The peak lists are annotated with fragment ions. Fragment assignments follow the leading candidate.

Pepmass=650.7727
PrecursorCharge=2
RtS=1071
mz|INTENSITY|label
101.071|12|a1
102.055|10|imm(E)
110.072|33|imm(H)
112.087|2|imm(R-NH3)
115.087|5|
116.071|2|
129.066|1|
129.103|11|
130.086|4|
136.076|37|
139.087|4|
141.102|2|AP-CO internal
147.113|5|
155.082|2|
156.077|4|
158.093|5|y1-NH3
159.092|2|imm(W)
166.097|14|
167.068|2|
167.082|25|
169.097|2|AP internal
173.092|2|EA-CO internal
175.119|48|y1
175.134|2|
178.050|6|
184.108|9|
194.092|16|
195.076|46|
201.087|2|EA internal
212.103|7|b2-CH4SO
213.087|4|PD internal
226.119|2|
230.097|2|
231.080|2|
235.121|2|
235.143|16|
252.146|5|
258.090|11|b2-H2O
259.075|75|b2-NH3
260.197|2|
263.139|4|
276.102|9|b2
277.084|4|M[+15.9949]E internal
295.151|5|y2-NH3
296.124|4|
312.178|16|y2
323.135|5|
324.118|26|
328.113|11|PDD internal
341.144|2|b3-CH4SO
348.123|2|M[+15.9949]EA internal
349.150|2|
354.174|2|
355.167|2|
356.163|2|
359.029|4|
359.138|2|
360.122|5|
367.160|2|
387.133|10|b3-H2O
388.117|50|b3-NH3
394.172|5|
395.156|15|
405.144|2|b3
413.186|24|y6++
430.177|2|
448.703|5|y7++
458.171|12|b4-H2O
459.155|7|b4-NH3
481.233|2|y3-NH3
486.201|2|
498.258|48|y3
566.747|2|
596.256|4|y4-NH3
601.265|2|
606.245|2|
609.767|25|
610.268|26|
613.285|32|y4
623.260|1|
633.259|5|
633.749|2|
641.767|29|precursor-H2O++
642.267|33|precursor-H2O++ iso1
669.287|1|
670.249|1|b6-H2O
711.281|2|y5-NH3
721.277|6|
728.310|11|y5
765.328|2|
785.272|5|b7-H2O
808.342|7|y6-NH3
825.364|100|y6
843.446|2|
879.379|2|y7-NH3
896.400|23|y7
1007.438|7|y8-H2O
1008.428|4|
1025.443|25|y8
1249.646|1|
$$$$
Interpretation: QM[+15.9949]EAPDDWHR [99%]
Modified residues: oxidation on M2; Formula: C54H77N17O19S; Monoisotopic mass: 1299.5302 Da; Matched intensity: 64%; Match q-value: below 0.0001; Residues whose order the peaks leave open: Q1-M2

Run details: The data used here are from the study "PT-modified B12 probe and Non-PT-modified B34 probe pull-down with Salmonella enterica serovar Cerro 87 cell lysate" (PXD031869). organism=Salmonella enterica subsp. enterica serovar Cerro. Sample conditions: strain: Cerro 87; material: cell lysate pull-down; medium: LB; treatment: PT-modified DNA probe B12 pull-down. Enzyme: trypsin. Tandem mass spectra were obtained on Q Exactive.